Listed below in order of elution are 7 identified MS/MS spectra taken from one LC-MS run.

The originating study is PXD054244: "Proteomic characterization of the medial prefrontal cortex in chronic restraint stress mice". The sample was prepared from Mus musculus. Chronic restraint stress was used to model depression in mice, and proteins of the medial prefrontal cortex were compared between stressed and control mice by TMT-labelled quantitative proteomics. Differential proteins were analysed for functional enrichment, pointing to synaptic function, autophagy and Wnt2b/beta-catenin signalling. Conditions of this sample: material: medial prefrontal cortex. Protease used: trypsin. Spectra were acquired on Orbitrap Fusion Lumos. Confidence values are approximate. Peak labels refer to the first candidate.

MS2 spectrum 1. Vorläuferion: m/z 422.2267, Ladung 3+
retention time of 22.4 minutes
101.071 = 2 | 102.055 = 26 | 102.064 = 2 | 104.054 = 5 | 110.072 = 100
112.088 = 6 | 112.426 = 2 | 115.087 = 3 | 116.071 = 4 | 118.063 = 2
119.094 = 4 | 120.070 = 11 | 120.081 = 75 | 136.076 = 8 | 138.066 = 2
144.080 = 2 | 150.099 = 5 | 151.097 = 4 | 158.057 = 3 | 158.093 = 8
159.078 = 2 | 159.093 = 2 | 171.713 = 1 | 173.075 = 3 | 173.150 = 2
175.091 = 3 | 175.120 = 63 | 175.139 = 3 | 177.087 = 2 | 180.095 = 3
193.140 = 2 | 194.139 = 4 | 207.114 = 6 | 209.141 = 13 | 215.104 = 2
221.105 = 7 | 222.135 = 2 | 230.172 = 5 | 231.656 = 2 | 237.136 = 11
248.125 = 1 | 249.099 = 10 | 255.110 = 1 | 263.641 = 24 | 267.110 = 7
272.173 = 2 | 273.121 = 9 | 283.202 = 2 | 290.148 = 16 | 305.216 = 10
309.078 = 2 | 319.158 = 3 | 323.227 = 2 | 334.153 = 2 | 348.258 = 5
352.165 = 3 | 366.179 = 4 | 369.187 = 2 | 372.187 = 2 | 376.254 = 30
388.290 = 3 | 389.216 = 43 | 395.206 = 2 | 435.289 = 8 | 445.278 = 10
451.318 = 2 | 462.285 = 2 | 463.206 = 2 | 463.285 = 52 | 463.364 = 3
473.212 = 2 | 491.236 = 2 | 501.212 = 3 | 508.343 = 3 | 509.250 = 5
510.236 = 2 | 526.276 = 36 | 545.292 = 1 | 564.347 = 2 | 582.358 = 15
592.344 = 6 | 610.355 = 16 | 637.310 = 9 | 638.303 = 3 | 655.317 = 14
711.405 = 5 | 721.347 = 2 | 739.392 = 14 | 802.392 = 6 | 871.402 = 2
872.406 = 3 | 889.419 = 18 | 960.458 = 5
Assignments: 175.12 (y1), 290.15 (y2), 389.22 (y3), 526.28 (y4), 263.64 (y4++), 655.32 (y5), 802.39 (y6), 889.42 (y7), 376.25 (b1), 463.29 (b2), 610.36 (b3), 739.39 (b4), 158.09 (y1-NH3), 273.12 (y2-NH3), 372.19 (y3-NH3), 509.25 (y4-NH3), 637.31 (y5-H2O), 319.16 (y5-H2O++), 871.40 (y7-H2O), 445.28 (b2-H2O), 592.34 (b3-H2O), 348.26 (a1), 435.29 (a2), 582.36 (a3), 711.41 (a4), 209.14 (internal HV-CO), 215.10 (internal VD), 237.14 (internal HV), 249.10 (internal EH-H2O), 267.11 (internal EH), 352.17 (internal HVD), 366.18 (internal EHV), 501.21 (internal SFEH), 102.06 (E immonium), 110.07 (H immonium), 112.09 (R-NH3 immonium), 120.08 (F immonium), 305.22 (whole tag)
Top hit: (tmtpro)-ASFEHVDR
ID confidence: very high, 99%
Chemical formula: C49[13C]7H86N14[15N]2O17; Precursor mass error: +4.0 ppm; Cleavages seen: 7 of 7; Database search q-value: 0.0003; From protein: Ras-related protein M-Ras (Mras, O08989); Protein's organism: Mus musculus; Precursor neutral mass: 1263.658 Da

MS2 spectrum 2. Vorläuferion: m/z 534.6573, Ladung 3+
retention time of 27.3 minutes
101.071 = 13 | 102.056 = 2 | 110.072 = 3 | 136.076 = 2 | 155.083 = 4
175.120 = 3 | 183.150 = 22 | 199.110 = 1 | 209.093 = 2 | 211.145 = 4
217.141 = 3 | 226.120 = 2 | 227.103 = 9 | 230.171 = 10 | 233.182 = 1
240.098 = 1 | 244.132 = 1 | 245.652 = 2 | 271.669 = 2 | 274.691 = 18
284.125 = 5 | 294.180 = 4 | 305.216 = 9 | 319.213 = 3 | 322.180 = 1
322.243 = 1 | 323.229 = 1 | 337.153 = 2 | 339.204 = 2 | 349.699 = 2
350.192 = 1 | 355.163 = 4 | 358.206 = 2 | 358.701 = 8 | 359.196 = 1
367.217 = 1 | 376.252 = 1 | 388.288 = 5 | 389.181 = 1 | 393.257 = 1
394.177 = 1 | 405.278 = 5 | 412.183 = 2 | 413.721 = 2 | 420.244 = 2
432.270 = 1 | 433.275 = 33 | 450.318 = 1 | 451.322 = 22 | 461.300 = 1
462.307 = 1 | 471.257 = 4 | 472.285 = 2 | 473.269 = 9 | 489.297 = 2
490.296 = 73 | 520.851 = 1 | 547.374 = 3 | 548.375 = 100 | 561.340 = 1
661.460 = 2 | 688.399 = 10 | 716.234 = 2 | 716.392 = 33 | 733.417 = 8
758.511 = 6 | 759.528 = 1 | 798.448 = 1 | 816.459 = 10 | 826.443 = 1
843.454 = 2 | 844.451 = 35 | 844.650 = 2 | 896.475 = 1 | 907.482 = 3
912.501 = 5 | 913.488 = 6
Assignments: 451.32 (y1), 548.38 (y2), 274.69 (y2++), 661.46 (y3), 758.51 (y4), 433.28 (b1), 490.30 (b2), 716.39 (b4), 844.45 (b5), 472.29 (b2-H2O), 473.27 (b2-NH3), 826.44 (b5-H2O), 405.28 (a1), 688.40 (a4), 816.46 (a5), 155.08 (internal GP), 183.15 (internal PL-CO), 199.11 (internal PE-CO), 209.09 (internal PE-H2O), 211.15 (internal PL), 226.12 (internal QP), 227.10 (internal PE), 284.13 (internal GPE), 337.15 (internal PEQ-H2O), 339.20 (internal QPL), 355.16 (internal PEQ), 412.18 (internal GPEQ), 101.07 (Q immonium), 102.06 (E immonium), 305.22 (whole tag)
Top hit: (tmtpro)-QGPEQPLPK(tmtpro)
ID confidence: very high, 99%
Chemical formula: C60[13C]14H122N14[15N]4O20; Precursor mass error: +4.2 ppm; Cleavages seen: 7 of 8; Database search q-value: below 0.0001; From protein: Tectonin beta-propeller repeat-containing protein 1 (Tecpr1, Q80VP0); Protein's organism: Mus musculus; Precursor neutral mass: 1600.950 Da

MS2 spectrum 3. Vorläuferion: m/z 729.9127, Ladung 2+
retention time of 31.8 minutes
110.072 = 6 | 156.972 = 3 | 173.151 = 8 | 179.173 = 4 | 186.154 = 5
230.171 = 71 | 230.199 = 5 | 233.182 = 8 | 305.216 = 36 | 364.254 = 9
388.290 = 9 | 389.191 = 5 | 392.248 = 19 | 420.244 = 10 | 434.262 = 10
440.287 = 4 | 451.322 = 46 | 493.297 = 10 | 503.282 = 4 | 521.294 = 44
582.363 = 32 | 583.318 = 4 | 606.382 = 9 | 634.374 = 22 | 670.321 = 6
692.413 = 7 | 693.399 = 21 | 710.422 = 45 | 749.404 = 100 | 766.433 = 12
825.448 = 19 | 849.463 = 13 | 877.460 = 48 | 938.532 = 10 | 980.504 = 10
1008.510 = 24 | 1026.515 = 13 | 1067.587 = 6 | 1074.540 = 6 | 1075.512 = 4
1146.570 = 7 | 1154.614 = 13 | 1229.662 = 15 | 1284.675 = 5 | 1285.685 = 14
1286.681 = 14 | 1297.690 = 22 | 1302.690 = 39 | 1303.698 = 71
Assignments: 451.32 (y1), 582.36 (y2), 710.42 (y3), 825.45 (y4), 938.53 (y5), 1067.59 (y6), 392.25 (b1), 521.29 (b2), 634.37 (b3), 749.40 (b4), 877.46 (b5), 1008.51 (b6), 692.41 (y3-H2O), 693.40 (y3-NH3), 503.28 (b2-H2O), 364.25 (a1), 493.30 (a2), 606.38 (a3), 849.46 (a5), 980.50 (a6), 305.22 (whole tag)
Top hit: (tmtpro)-SELDQMK(tmtpro)
ID confidence: very high, 99%
Chemical formula: C50[13C]14H109N11[15N]4O20S; Precursor mass error: +4.3 ppm; Cleavages seen: 6 of 6; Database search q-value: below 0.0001; From protein: Liprin-alpha-2 (Ppfia2, Q8BSS9); Protein's organism: Mus musculus; Precursor neutral mass: 1457.811 Da

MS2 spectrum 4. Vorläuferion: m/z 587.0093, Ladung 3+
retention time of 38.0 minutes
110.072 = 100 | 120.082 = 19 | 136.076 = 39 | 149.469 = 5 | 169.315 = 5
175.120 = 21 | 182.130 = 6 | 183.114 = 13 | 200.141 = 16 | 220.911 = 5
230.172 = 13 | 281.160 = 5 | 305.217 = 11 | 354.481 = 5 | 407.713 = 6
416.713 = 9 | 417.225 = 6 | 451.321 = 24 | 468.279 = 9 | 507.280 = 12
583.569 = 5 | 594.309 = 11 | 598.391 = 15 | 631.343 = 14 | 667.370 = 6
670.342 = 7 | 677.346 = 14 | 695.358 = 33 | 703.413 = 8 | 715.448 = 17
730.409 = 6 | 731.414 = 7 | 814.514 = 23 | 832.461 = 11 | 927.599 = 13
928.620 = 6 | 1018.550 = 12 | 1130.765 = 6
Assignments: 175.12 (y1), 715.45 (y7), 814.51 (y8), 927.60 (y9), 507.28 (b2), 594.31 (b3), 695.36 (b4), 416.71 (b5++), 677.35 (b4-H2O), 407.71 (b5-H2O++), 110.07 (H immonium), 305.22 (whole tag)
Top hit: (tmtpro)-SDSTHLVTLGGVLR
ID confidence: very high, 99%
Chemical formula: C70[13C]7H132N20[15N]2O24; Precursor mass error: +5.7 ppm; Cleavages seen: 7 of 13; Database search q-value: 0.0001; From protein: Kelch-like protein 9 (Klhl9, Q6ZPT1); Protein's organism: Mus musculus; Precursor neutral mass: 1758.006 Da

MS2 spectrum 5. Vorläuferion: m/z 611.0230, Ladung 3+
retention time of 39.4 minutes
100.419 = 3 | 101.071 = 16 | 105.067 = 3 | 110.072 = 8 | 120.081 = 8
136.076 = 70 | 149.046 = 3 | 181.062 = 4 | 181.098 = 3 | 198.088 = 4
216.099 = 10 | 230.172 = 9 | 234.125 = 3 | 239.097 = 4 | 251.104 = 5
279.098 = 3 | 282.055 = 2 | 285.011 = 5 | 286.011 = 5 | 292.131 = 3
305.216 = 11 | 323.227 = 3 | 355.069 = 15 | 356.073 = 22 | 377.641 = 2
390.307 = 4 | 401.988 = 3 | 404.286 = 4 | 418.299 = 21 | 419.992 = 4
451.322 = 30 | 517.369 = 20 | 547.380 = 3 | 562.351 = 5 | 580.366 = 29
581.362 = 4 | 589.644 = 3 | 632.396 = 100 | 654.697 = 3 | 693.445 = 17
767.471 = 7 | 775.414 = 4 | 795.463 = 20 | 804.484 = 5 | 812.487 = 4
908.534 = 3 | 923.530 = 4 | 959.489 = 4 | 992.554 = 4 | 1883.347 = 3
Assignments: 451.32 (y1), 580.37 (y2), 693.45 (y3), 908.53 (y5), 418.30 (b1), 517.37 (b2), 632.40 (b3), 795.46 (b4), 923.53 (b5), 562.35 (y2-H2O), 804.48 (y4-NH3), 390.31 (a1), 198.09 (internal QS-H2O), 216.10 (internal QS), 251.10 (internal DY-CO), 279.10 (internal DY), 292.13 (internal YQ), 101.07 (Q immonium), 136.08 (Y immonium), 305.22 (whole tag)
Top hit: (tmtpro)-LVDYQSQLEK(tmtpro)
ID confidence: very high, 99%
Chemical formula: C70[13C]14H137N15[15N]4O25; Precursor mass error: +4.8 ppm; Cleavages seen: 8 of 9; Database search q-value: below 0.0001; From protein: Utrophin (Utrn, E9Q6R7); Protein's organism: Mus musculus; Precursor neutral mass: 1830.047 Da

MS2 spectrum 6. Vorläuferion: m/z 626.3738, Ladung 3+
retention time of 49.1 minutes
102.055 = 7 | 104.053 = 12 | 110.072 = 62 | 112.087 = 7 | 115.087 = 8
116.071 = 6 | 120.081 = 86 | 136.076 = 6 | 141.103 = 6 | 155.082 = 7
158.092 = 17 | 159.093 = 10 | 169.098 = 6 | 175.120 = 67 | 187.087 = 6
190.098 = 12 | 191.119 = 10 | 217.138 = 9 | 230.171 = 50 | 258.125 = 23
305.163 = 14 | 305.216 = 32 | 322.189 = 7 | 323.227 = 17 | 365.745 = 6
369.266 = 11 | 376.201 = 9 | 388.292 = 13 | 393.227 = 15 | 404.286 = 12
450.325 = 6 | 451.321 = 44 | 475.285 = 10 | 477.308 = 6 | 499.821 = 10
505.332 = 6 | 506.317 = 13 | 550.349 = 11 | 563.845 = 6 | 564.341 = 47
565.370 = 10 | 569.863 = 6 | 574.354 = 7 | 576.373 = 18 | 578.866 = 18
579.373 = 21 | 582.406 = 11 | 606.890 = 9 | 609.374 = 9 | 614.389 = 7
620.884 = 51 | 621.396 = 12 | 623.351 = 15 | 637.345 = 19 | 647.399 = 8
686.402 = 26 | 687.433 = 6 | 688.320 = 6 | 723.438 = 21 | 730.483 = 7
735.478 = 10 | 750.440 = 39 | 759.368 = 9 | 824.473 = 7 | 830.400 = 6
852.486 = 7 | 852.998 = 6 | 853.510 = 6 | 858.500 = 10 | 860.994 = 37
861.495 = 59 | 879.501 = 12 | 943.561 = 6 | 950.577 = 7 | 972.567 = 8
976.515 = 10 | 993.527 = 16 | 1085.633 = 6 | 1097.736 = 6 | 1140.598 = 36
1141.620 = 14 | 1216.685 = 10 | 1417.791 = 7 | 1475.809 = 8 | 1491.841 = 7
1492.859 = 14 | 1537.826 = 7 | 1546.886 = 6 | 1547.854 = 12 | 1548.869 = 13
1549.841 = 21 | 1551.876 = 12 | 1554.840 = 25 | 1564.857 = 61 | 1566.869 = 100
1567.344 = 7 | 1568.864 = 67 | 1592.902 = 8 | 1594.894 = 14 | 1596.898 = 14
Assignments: 175.12 (y1), 322.19 (y2), 393.23 (y3), 506.32 (y4), 637.35 (y5), 750.44 (y6), 993.53 (y8), 1140.60 (y9), 369.27 (b1++), 499.82 (b3++), 564.34 (b4++), 620.88 (b5++), 686.40 (b6++), 158.09 (y1-NH3), 305.16 (y2-NH3), 376.20 (y3-NH3), 976.52 (y8-NH3), 102.06 (E immonium), 104.05 (M immonium), 112.09 (R-NH3 immonium), 120.08 (F immonium), 305.22 (whole tag)
Top hit: (tmtpro)-K(tmtpro)FNELMIAFR
ID confidence: very high, 99%
Chemical formula: C75[13C]14H143N17[15N]4O20S; Precursor mass error: +5.6 ppm; Cleavages seen: 9 of 9; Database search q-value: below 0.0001; From protein: NADPH-dependent 3-demethoxyubiquinone 3-hydroxylase, mitochondrial (Coq7, P97478); Protein's organism: Mus musculus; Precursor neutral mass: 1876.100 Da

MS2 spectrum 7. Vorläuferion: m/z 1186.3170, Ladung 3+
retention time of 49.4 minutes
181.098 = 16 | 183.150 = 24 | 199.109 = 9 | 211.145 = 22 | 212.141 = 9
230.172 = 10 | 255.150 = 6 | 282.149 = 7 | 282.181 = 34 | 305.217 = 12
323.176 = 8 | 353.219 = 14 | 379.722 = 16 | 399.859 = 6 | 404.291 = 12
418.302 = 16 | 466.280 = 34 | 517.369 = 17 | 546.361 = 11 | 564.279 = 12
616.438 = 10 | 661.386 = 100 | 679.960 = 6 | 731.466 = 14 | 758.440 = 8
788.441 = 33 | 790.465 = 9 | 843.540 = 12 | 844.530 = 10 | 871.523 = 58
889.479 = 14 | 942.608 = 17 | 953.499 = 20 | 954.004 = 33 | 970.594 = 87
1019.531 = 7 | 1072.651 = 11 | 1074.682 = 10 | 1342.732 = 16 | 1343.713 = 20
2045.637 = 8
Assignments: 466.28 (y4), 788.44 (y7), 1342.73 (y12), 953.50 (y18++), 1343.71 (y26++), 418.30 (b1), 546.36 (b2), 661.39 (b3), 758.44 (b4), 871.52 (b5), 970.59 (b6), 255.15 (y2-NH3), 181.10 (internal PT-H2O), 183.15 (internal PL-CO), 199.11 (internal PT), 211.15 (internal PL), 282.15 (internal PPS), 282.18 (internal PIA), 323.18 (internal PQP), 353.22 (internal PIAA), 564.28 (internal PPSGPQ), 305.22 (whole tag), 954.00 (y18++ isotope)
Top hit: (tmtpro)-LQDPLVPIAAPTMPPSGPQPNLETPPQPPPR
ID confidence: high, 90%
Chemical formula: C155[13C]7H259N39[15N]2O46S; Precursor mass error: +5.8 ppm; Cleavages seen: 10 of 30; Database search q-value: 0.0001; From protein: Synaptojanin-1 (Synj1, Q8CHC4); Protein's organism: Mus musculus; Precursor neutral mass: 3555.929 Da